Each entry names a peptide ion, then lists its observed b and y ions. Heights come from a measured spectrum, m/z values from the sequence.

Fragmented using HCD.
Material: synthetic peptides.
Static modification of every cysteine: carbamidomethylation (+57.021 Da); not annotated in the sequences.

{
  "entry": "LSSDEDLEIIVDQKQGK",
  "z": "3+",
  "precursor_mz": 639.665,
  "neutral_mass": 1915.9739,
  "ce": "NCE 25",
  "masses": [1028.610, 1002.463, 915.526, 902.452, 889.379, 858.936, 815.420, 802.442, 757.907, 703.373, 693.385, 635.872, 588.346, 579.330, 514.809, 460.288, 458.267, 403.182, 401.725, 332.193, 294.677, 204.134, 201.123],
  "heights": [2, 3, 5, 66, 2, 100, 12, 6, 9, 4, 6, 3, 3, 1, 1, 1, 1, 1, 1, 1, 1, 1, 29],
  "assignment": ["y9", "b9", "y8", "y16^2", "b8", "y15^2", "y14^2", "y7", "y13^2", "y6", "y12^2", "y11^2", "y5", "y10^2", "y9^2", "y4", "y8^2", "b4", "y7^2", "y3", "y5^2", "y2", "b2"]
}

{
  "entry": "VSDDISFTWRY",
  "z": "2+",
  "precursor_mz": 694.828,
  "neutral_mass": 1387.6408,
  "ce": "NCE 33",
  "masses": [1289.580, 1202.548, 1087.521, 972.494, 859.410, 772.378, 625.309, 530.246, 524.262, 417.162, 338.182, 302.135, 187.108, 182.081],
  "heights": [22, 23, 17, 25, 100, 28, 25, 4, 11, 24, 6, 5, 17, 8],
  "assignment": ["y10", "y9", "y8", "y7", "y6", "y5", "y4", "b5", "y3", "b4", "y2", "b3", "b2", "y1"]
}

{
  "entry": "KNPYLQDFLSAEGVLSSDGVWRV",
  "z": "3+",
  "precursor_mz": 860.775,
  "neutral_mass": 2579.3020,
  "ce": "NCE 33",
  "masses": [1303.664, 1206.615, 1174.621, 1119.583, 1117.600, 1018.532, 1006.499, 905.448, 859.431, 818.416, 744.404, 732.362, 731.383, 703.851, 639.330, 616.357, 616.345, 603.811, 503.753, 503.261, 460.267, 274.187, 243.145, 118.086],
  "heights": [5, 7, 20, 11, 7, 59, 13, 100, 19, 45, 11, 26, 23, 9, 4, 48, 48, 11, 5, 5, 25, 13, 5, 7],
  "assignment": ["y12", "b10", "y11", "b9", "y10", "y9", "b8", "y8", "b7", "y7", "b6", "b13^2", "y6", "b12^2", "b11^2", "y5", "b5", "b10^2", "b8^2", "b4", "y3", "y2", "b2", "y1"]
}

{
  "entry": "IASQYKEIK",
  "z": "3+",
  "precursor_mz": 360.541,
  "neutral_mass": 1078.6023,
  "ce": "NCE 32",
  "masses": [895.488, 820.420, 808.456, 680.398, 517.334, 483.766, 448.248, 404.732, 400.219, 389.239, 340.703, 260.197, 185.128, 147.113],
  "heights": [8, 3, 10, 59, 33, 11, 41, 7, 3, 40, 4, 58, 14, 100],
  "assignment": ["y7", "b7", "y6", "y5", "y4", "y8^2", "y7^2", "y6^2", "b4", "y3", "y5^2", "y2", "b2", "y1"]
}